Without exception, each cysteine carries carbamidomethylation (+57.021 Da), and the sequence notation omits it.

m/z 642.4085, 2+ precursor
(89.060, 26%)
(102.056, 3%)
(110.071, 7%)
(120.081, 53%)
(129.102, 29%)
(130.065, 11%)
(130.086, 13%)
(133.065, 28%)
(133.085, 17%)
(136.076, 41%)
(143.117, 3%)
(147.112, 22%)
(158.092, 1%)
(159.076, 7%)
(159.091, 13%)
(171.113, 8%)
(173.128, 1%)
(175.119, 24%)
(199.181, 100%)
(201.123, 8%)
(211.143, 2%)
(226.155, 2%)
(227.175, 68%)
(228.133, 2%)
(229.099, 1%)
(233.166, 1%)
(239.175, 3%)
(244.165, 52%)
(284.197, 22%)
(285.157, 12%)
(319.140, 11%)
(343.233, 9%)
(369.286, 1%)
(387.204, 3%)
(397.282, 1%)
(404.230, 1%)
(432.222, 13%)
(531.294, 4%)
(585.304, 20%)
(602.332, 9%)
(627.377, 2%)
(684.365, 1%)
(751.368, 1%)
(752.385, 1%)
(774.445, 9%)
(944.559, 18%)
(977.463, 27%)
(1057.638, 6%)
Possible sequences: {"ILIGLFGNIVPK": "high, 99%"}
Error: +0.9 ppm | Explained intensity: 64% | Backbone bonds with an ion: 8 of 11 | Precursor neutral mass: 1282.802 Da | Residues the ladder does not order: G7-I9
Annotated peaks: 147.11 y1+, 244.17 y2+, 343.23 y3+, 627.38 y6+, 774.45 y7+, 944.56 y9+, 1057.64 y10+, 227.18 b2+, 397.28 b4+, 129.10 y1-H2O+, 130.09 y1-NH3+, 226.16 y2-H2O+, 199.18 a2+, 369.29 a4+, 143.12 int(IG-CO), 171.11 int(IG), 228.13 int(NI), 284.20 int(LIG), 285.16 int(GNI), 319.14 int(FGN), 432.22 int(LFGN), 120.08 imm F

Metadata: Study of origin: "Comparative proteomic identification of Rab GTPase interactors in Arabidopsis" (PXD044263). Species: Arabidopsis thaliana. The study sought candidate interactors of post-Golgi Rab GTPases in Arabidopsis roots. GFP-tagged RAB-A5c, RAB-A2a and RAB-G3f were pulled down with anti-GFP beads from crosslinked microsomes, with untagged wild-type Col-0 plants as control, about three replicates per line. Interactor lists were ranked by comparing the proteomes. Sample conditions: strain: Col-0; material: roots; treatment: naphthyl acetic acid; dose: 5 µM; time: 3 days after treatment (17 days growth); medium: 0.3x Murashige and Skoog, 1% sucrose, liquid; extract: anti-GFP co-immunoprecipitation of crosslinked microsomes. Cleaved with trypsin. Mass spectrometer used: Q Exactive.